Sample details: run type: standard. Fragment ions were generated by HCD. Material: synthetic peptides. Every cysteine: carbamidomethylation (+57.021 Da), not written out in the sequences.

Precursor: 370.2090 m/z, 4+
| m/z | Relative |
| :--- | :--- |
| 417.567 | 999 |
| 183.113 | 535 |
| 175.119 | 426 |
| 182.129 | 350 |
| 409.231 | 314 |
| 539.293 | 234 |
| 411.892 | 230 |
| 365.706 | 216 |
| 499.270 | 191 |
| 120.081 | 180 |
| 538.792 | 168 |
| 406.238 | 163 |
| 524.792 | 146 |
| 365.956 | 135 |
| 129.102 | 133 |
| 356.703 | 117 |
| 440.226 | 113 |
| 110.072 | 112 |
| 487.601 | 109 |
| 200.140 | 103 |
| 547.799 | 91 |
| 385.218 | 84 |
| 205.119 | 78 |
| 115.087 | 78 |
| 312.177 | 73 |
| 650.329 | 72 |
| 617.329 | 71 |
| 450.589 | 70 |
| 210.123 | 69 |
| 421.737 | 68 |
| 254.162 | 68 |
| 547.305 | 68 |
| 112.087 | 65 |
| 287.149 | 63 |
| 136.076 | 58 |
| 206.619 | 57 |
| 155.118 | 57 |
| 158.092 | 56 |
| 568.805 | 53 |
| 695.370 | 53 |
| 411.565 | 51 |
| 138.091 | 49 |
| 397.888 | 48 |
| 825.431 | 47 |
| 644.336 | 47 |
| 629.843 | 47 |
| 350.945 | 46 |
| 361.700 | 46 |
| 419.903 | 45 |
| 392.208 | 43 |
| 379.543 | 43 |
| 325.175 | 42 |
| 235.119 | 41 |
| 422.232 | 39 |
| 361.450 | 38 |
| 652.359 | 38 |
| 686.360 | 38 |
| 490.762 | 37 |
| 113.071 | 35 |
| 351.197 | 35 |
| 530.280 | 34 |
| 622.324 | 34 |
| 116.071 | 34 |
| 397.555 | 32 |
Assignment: QVPRGEVFRPHR (confidence 0.99)
Elemental formula: C65H104N24O16; Calculated monoisotopic mass: 1476.8062 Da; Order not shown by the fragments: G5-E6, F8-R9
Fragment ions: 175.119 is y1 +R | 312.177 is y2 +H | 409.231 is y3 +P | 205.119 is y3^2 | 356.703 is y5^2 +FR | 406.238 is y6^2 +V | 499.270 is y8^2 +GE | 385.218 is y9^3 +R | 417.567 is y10^3 +P | 450.589 is y11^3 +V | 652.359 is b11^2 | 158.092 is y1-NH3 | 392.208 is y3-NH3 | 695.370 is y5-NH3 | 490.762 is y8-NH3^2 | 568.805 is y9-NH3^2 | 617.329 is y10-NH3^2 | 210.123 is b2-H2O | 650.329 is b6-NH3 | 325.175 is b6-H2O^2 | 200.140 is a2 | 365.706 is p-H2O^4 | 365.956 is p-NH3^4 | 235.119 is int(PH) | 254.162 is int(PR) | 440.226 is int(PRGE) | 539.293 is int(PRGEV) | 686.360 is int(PRGEVF) | 110.072 is H immonium | 112.087 is R-NH3 immonium | 120.081 is F immonium